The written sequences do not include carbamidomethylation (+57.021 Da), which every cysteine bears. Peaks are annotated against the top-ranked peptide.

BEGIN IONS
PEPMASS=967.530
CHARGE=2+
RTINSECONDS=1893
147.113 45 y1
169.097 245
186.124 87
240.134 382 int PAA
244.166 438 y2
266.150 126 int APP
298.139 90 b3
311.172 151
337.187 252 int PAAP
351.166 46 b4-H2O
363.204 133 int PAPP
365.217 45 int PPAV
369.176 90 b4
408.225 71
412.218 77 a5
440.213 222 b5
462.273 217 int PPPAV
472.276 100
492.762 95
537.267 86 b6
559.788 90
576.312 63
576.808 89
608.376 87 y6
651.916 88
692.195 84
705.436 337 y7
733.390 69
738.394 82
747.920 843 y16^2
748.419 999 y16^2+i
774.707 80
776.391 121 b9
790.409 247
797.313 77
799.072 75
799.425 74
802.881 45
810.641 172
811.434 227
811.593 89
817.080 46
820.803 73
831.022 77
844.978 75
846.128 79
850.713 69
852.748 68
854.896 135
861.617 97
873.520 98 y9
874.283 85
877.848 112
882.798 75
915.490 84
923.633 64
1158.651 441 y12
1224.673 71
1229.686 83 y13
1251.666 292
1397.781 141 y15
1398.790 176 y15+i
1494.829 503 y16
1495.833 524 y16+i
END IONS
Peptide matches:
* AEPAAPPAAPSTPAPPPAVPK (90%)
Molecular formula: C89H140N22O26
Share of listed intensity explained: 63%
Backbone bonds with an ion: 11 of 20
Protein match: Protein PRRC2A (PRRC2A, P48634)
Measured neutral mass: 1933.045 Da
Residues whose order the peaks leave open: A1-P3, P7-A8, P10-T12, P13-A14, P16-V19

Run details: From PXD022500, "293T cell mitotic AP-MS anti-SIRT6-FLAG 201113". Sample species: Homo sapiens. Experimental condition: strain: HEK293T; material: cells; treatment: paclitaxel (mitotic arrest); time: mitosis; medium: DMEM with 10% fetal bovine serum; extract: anti-FLAG immunoprecipitation, in-gel digest. Peptides were produced with trypsin as the protease. Fragmentation by HCD; spectra measured on Q Exactive HF.